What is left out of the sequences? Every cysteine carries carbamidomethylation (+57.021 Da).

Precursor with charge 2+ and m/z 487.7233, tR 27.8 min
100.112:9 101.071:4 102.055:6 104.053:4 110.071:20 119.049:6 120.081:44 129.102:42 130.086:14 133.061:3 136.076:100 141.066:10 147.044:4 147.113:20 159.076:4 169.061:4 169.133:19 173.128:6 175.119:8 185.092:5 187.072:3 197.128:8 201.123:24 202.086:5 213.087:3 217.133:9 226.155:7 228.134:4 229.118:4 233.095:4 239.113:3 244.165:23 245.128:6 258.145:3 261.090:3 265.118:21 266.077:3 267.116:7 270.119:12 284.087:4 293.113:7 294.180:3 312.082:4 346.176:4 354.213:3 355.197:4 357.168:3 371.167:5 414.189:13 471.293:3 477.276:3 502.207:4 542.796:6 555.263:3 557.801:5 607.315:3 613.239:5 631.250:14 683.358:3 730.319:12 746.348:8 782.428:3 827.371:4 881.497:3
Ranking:
1) FPVEMTHN: 99%
PTMs: none
Calculated monoisotopic mass: 973.4328 Da
Precursor error: -0.7 ppm
Explained intensity: 26%
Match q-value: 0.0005
Protein: Heparin cofactor 2 (SERPIND1, P05546)
Residues: 303-310
Protein's organism: Homo sapiens
Neutral mass: 973.432 Da
Order not shown by the fragments: none
Annotation:
- immonium E, 102.06
- immonium M, 104.05
- immonium H, 110.07
- immonium F, 120.08
- y1, 133.06
- a2, 217.13
- b2, 245.13
- y2, 270.12
- y3, 371.17
- y7(2+), 414.19
- y4, 502.21
- y5-18, 613.24
- y5, 631.25
- y6, 730.32
- y7, 827.37

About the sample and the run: Organisms in this study: Homo sapiens and Mycobacterium tuberculosis H37Rv. Experimental condition: material: exhaled breath condensate; extract: total protein, trypsin digest. Enzyme: trypsin. Tandem mass spectra were obtained on Q Exactive HF-X.